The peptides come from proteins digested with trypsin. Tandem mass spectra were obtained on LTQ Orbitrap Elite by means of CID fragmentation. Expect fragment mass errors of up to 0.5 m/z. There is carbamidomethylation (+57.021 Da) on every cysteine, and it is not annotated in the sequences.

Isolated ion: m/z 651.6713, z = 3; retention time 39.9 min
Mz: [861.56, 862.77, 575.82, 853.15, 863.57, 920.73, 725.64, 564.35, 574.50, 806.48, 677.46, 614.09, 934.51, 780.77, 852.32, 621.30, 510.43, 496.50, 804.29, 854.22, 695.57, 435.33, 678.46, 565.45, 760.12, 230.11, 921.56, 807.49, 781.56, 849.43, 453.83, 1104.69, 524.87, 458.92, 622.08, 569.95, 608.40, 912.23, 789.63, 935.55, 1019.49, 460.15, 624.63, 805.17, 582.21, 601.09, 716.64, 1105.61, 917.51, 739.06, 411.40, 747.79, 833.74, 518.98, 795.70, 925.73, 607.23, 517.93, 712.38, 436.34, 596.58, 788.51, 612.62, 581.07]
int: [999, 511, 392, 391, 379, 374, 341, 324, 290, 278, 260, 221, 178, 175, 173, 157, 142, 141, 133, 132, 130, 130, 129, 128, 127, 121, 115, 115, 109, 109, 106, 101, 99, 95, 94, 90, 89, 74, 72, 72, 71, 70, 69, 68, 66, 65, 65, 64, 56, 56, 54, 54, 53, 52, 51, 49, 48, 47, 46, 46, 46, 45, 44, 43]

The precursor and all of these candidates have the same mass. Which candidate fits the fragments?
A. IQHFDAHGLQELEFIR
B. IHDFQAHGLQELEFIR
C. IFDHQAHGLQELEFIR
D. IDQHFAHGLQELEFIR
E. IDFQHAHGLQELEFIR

Result: E, IDFQHAHGLQELEFIR.

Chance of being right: 0.99
Ions assigned:
y3 435.33
y3 iso1 436.34
b8^2 453.83
b9^2 510.43
y4 564.35
y4 iso1 565.45
b10^2 574.50
y14^3 575.82
y15^3 614.09
y10^2 621.30
y5 677.46
y5 iso1 678.46
b12^2 695.57
b6 712.38
y12^2 725.64
b13^2 760.12
y6-H2O 788.51
y13^2 789.63
y6 806.48
y6 iso1 807.49
b7 849.43
y7-NH3 917.51
y15^2 920.73
y7 934.51
y7 iso1 935.55
b9 1019.49
y9 1104.69
y9 iso1 1105.61